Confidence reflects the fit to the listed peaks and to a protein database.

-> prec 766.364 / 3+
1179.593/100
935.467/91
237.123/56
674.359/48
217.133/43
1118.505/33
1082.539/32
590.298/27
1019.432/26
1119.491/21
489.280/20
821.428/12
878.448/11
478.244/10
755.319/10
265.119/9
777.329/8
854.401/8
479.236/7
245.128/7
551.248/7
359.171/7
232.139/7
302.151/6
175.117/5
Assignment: TYNNFHQNVPFGGFGQSGIGR
Estimated confidence: secure, 99%
Runners-up: -
Calculated mass: 2296.0774 Da
Bonds covered: 12 of 20
Source protein: Aldehyde dehydrogenase 5, mitochondrial (ALD5, P40047)
Protein positions: 475-495
Species: Saccharomyces cerevisiae
Precursor neutral mass: 2296.070 Da
Peaks accounted for: 175.117 y1, 232.139 y2, 489.280 y5, 674.359 y7, 821.428 y8, 878.448 y9, 935.467 y10, 1082.539 y11, 1179.593 y12, 590.298 y12++, 265.119 b2, 777.329 b6, 1019.432 b8, 1118.505 b9, 551.248 b9-NH3++, 237.123 a2, 217.133 internal PF-CO, 245.128 internal PF, 302.151 internal PFG, 359.171 internal PFGG, 479.236 internal HQNV

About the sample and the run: Taxonomy: Saccharomyces cerevisiae. The sample: strain: BY4741; material: cells; genotype: ARD1-protein A tagged; treatment: bait Ard1p (NatA); extract: IgG affinity purification of translating ribosomes (sel-TRAP). Enzyme used for proteolysis: trypsin. Data were collected with HCD fragmentation on Q Exactive.